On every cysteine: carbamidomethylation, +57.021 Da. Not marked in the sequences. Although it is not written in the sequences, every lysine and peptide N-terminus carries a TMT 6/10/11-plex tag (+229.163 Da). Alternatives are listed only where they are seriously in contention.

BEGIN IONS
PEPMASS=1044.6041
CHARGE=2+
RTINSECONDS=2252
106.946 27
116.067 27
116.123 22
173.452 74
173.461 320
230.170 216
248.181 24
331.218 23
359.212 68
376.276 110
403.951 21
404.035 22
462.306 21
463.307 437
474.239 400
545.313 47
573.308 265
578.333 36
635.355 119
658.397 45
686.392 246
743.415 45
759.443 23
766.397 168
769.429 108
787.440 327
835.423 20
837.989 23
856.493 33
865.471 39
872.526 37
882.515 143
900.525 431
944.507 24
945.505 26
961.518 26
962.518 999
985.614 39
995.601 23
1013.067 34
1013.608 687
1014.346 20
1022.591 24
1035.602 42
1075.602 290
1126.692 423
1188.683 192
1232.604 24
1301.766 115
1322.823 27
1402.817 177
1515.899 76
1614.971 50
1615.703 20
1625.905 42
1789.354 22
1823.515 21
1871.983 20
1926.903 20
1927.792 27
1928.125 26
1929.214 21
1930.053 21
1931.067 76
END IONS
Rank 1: EDVLTLLLPVMGDSK
ID confidence: 99%
Molecular formula: C88[13C]8H164N18[15N]2O28S | Monoisotopic mass: 2087.1954 Da | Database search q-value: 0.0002 | Protein: 26S proteasome non-ATPase regulatory subunit 2 (PSMD2, Q13200) | Protein positions: 495-509 | Taxon: Homo sapiens | Measured neutral mass: 2087.194 Da | Order not fixed by the main ion series: none
What each peak is:
* 376.28 = y1
* 463.31 = y2
* 578.33 = y3
* 635.36 = y4
* 766.40 = y5
* 865.47 = y6
* 962.52 = y7
* 1075.60 = y8
* 1188.68 = y9
* 1301.77 = y10
* 1402.82 = y11
* 1515.90 = y12
* 1614.97 = y13
* 359.21 = b1
* 474.24 = b2
* 573.31 = b3
* 686.39 = b4
* 787.44 = b5
* 900.53 = b6
* 1013.61 = b7
* 1126.69 = b8
* 1322.82 = b10
* 1625.91 = b13
* 944.51 = y7-18
* 856.49 = y14-18(2+)
* 769.43 = b5-18
* 882.52 = b6-18
* 995.60 = b7-18
* 331.22 = a1
* 545.31 = a3
* 658.40 = a4
* 759.44 = a5
* 872.53 = a6
* 985.61 = a7
* 1035.60 = precursor-18(2+)
* 230.17 = tag ion
* 945.51 = y7-18 M+1

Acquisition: The sample analysed here came from Homo sapiens. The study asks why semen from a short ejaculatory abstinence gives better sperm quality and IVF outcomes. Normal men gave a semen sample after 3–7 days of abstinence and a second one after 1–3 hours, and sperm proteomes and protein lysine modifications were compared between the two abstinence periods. Conditions of this sample: material: sperm from semen; clinical group: normal. Proteolysis was carried out with trypsin. Tandem mass spectra were obtained on Orbitrap Fusion by means of HCD fragmentation.